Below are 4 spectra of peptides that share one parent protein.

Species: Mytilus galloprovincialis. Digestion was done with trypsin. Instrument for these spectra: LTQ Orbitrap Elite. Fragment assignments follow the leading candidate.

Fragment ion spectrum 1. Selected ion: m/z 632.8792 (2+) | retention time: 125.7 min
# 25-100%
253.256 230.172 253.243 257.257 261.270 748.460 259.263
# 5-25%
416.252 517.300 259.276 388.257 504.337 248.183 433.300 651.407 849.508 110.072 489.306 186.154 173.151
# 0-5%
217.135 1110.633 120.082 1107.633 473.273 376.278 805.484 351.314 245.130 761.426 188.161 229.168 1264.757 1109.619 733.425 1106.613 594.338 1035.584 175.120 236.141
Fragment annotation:
376.278: y1+ +K[TMT6plex]
433.300: y2+ +G
504.337: y3+ +A
651.407: y4+ +F
748.460: y5+ +P
849.508: y6+ +T
416.252: b1+ +[TMT6plex]-W
517.300: b2+ +T
761.426: b4+ +PF
388.257: a1+
489.306: a2+
733.425: a4+
1264.757: p+
120.082: immonium F
230.172: intact tag
Call: [TMT6plex]-WTPFAGK[TMT6plex], confident, 99%

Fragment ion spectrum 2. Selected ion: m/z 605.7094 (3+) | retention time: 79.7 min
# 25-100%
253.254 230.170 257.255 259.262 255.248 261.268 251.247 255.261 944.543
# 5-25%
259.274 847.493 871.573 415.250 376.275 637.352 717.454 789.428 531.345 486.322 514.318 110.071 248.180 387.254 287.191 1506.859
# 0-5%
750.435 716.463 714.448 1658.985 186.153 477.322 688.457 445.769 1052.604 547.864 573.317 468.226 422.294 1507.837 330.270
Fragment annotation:
376.275: y1+ +K[TMT6plex]
477.322: y2+ +T
637.352: y3+ +C[Carbamidomethyl]
750.435: y4+ +L
847.493: y5+ +P
944.543: y6+ +P
287.191: b1+ +[TMT6plex]-G
415.250: b2+ +Q
514.318: b3+ +V
871.573: b4+ +K[TMT6plex]
387.254: a2+
486.322: a3+
230.170: intact tag
Call: [TMT6plex]-GQVK[TMT6plex]PPLC[Carbamidomethyl]TK[TMT6plex], confident, 99%

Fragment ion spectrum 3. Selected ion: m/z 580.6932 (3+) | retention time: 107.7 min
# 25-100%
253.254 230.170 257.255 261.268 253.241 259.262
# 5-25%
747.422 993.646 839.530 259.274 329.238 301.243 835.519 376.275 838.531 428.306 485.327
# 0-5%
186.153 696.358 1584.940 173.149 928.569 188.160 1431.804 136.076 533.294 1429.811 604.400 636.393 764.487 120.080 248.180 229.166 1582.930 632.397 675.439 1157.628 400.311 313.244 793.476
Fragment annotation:
376.275: y1+ +K[TMT6plex]
993.646: y4+ +PYK[TMT6plex]
329.238: b1+ +[TMT6plex]-V
428.306: b2+ +V
485.327: b3+ +G
632.397: b4+ +F
747.422: b5+ +D
301.243: a1+
400.311: a2+
604.400: a4+
120.080: immonium F
136.076: immonium Y
230.170: intact tag
Call: [TMT6plex]-VVGFDPYK[TMT6plex]K[TMT6plex], confident, 99%

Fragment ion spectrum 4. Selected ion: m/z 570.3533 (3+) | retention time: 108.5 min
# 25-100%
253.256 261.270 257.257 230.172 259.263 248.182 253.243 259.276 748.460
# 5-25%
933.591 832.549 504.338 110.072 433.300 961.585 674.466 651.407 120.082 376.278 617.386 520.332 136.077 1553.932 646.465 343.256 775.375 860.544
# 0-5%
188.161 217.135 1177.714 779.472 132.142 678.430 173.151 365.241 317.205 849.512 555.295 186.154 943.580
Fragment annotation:
376.278: y1+ +K[TMT6plex]
433.300: y2+ +G
504.338: y3+ +A
651.407: y4+ +F
748.460: y5+ +P
849.512: y6+ +T
317.205: b1+ +[TMT6plex]-S
674.466: b2+ +K[TMT6plex]
860.544: b3+ +W
961.585: b4+ +T
943.580: b4-H2O+
646.465: a2+
832.549: a3+
120.082: immonium F
230.172: intact tag
Call: [TMT6plex]-SK[TMT6plex]WTPFAGK[TMT6plex], confident, 99%

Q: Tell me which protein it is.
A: Multifunctional protein CAD (MGAL_10B027327, A0A8B6FPV1).

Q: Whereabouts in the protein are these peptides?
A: VVGFDPYKK (29-37), GQVKPPLCTK (903-912), SKWTPFAGK (1014-1022), WTPFAGK (1016-1022).

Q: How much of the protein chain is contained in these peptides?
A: 28 of 1475 residues covered (2%).